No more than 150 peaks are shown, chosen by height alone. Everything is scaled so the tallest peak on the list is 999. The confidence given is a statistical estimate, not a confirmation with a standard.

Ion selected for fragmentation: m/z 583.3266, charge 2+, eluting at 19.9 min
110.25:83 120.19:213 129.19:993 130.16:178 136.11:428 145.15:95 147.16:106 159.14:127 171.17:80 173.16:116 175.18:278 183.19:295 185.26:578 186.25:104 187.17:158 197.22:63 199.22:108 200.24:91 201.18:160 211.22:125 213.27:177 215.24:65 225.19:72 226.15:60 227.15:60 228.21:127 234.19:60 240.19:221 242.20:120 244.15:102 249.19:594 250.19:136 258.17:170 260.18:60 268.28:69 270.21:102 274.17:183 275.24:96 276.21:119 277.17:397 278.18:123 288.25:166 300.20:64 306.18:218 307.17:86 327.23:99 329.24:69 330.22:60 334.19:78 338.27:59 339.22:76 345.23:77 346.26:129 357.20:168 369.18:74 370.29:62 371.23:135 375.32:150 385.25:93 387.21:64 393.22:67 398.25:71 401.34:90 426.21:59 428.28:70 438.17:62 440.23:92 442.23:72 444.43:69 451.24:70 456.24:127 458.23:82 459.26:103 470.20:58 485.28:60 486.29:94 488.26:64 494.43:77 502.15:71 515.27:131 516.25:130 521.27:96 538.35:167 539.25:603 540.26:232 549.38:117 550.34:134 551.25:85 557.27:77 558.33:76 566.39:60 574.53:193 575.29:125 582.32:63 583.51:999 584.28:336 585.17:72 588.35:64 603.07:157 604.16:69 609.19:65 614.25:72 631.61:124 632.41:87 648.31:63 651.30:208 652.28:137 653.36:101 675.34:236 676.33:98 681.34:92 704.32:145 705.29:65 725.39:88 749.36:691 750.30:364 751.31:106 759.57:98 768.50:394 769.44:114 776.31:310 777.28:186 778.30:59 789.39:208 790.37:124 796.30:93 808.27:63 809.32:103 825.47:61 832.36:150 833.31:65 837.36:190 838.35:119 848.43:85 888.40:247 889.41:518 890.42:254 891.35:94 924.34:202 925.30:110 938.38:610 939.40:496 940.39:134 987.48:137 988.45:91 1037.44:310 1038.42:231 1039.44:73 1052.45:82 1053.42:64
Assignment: IYITSELAQK [strong, 90%]
PTMs: none
Elemental formula: C53H88N12O17
Theoretical neutral mass: 1164.6390 Da
Precursor mass error: -0.3 ppm
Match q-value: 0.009
Annotated peaks: {"249.19": "a2", "889.41": "y8", "136.11": "immonium Y", "277.17": "b2", "776.31": "y7", "890.42": "y8+i", "675.34": "y6", "574.53": "prec-H2O^2", "777.28": "y7+i", "346.26": "y3", "147.16": "y1", "459.26": "y4", "676.33": "y6+i", "1052.45": "y9", "442.23": "y4-NH3", "588.35": "y5", "1053.42": "y9+i"}

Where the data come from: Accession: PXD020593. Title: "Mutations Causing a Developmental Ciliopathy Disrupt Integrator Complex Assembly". Species listed for the study: Drosophila melanogaster and Homo sapiens. Sample conditions: strain: S2. Protease used: trypsin. Acquired on Orbitrap Fusion. Expect fragment mass errors of up to 0.5 m/z.